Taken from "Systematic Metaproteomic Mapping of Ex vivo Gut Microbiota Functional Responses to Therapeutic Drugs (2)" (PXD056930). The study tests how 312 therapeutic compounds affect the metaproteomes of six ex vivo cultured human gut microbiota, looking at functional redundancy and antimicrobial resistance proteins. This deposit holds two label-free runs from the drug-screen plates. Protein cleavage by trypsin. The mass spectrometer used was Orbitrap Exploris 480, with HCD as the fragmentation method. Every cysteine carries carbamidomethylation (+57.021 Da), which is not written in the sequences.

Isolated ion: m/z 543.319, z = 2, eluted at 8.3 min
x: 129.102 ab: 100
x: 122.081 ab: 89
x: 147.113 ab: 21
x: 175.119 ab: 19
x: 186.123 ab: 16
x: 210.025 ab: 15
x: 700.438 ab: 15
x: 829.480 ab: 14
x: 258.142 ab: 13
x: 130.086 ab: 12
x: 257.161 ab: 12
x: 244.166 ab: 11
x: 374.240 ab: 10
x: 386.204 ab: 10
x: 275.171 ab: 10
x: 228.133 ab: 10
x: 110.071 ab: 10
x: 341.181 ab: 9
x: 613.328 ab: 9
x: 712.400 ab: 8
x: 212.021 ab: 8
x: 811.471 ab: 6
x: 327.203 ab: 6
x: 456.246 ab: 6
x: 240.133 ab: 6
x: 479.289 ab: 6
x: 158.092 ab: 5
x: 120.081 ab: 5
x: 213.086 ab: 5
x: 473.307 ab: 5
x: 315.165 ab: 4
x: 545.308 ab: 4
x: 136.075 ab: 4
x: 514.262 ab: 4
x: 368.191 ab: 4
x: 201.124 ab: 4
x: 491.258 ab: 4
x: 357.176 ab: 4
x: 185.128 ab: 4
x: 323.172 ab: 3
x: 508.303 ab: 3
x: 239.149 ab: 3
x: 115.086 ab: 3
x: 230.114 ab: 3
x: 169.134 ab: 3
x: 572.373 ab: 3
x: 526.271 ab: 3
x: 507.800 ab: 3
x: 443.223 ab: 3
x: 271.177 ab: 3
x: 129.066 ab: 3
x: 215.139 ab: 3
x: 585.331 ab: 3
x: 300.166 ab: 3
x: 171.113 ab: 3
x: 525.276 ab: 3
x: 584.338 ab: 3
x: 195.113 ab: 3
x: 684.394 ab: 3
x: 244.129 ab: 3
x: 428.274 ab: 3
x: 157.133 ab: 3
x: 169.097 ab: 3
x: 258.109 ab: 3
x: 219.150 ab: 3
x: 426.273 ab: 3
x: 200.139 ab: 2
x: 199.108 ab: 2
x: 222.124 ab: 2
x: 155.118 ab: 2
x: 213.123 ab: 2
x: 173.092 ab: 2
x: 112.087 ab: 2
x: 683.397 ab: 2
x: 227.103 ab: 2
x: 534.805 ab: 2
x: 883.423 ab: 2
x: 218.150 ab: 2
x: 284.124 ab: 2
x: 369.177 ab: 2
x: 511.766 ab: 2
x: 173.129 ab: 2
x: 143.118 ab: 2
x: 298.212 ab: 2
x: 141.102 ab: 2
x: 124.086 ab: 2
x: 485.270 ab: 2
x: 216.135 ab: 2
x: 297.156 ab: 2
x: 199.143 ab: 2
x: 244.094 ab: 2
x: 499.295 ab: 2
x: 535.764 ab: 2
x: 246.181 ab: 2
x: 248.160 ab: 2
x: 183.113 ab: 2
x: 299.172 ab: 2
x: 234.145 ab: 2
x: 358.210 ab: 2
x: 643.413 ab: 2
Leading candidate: AGKEGAVVVQK (99%)
Molecular formula: C47H84N14O15; Monoisotopic mass: 1084.6241 Da; Share of listed intensity explained: 50%; Cleavages seen: 10 of 10; Neutral mass: 1084.623 Da; Cleavage: one end was not made by the enzyme; Stretches of unproven order: none
Fragment annotation:
ion	m/z
b_2	129.066
y_1-H2O	129.102
y_1-NH3	130.086
y_1	147.113
int. GAV	228.133
b_3-H2O	239.149
b_3-NH3	240.133
b_3	257.161
int. EGA	258.109
y_2-NH3	258.142
y_2	275.171
int. GKE-H2O	297.156
int. VVV	298.212
int. GKE	315.165
int. VVQ	327.203
int. EGAV	357.176
a_4	358.210
b_4-H2O	368.191
b_4-NH3	369.177
y_3	374.240
b_4	386.204
int. VVVQ	426.273
b_5	443.223
y_4	473.307
y_9^2+	479.289
y_10-NH3^2+	499.295
y_10^2+	507.800
y_10^2+ 13C	508.303
b_6	514.262
precursor-NH3^2+	534.805
y_5	572.373
a_7	585.331
b_7	613.328
y_6	643.413
y_7	700.438
b_8	712.400
b_9	811.471
y_8	829.480